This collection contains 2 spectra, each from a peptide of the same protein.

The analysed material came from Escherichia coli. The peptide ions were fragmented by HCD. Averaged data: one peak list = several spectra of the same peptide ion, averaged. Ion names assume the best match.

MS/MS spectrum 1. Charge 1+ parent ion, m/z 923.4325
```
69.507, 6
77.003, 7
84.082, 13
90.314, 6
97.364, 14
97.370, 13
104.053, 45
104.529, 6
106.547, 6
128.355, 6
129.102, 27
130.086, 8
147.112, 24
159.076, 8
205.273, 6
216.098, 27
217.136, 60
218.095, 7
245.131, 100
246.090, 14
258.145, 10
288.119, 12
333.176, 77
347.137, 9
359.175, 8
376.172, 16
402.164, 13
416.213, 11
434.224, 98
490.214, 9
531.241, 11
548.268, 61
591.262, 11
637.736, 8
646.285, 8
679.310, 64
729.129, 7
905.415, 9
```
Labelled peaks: immonium K-NH3 84.082 | immonium M 104.053 | y1-H2O 129.102 | y1 147.112 | int TG 159.076 | int NT 216.098 | a2 217.136 | int MN-CO 218.095 | b2 245.131 | int MN 246.090 | y2-H2O 258.145 | int TGE 288.119 | y3 333.176 | int MNT 347.137 | int LMN 359.175 | b3 376.172 | int NTGE 402.164 | y4-H2O 416.213 | y4 434.224 | b4 490.214 | y5-NH3 531.241 | y5 548.268 | b5 591.262 | y6 679.310 | precursor-H2O 905.415
Candidate: MLMNTGEK
Probability correct: 99%

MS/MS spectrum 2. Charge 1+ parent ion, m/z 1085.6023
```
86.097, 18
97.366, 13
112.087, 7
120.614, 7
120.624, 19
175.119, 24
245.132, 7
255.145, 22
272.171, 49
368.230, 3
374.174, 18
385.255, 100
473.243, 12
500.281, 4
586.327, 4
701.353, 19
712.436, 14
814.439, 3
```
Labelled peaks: immonium L/I 86.097 | immonium R-NH3 112.087 | y1 175.119 | b2 245.132 | y2 272.171 | b3 374.174 | y3 385.255 | b4 473.243 | y4 500.281 | b5 586.327 | b6 701.353 | y6 712.436 | b7 814.439
Candidate: MLEVLDIPR
Probability correct: 99%

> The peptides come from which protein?
Glycerol kinase (glpK, P0A6F3).

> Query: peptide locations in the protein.
MLEVLDIPR (204-212), MLMNTGEK (272-279).

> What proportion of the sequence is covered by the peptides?
17 of 502 residues, which is 3%.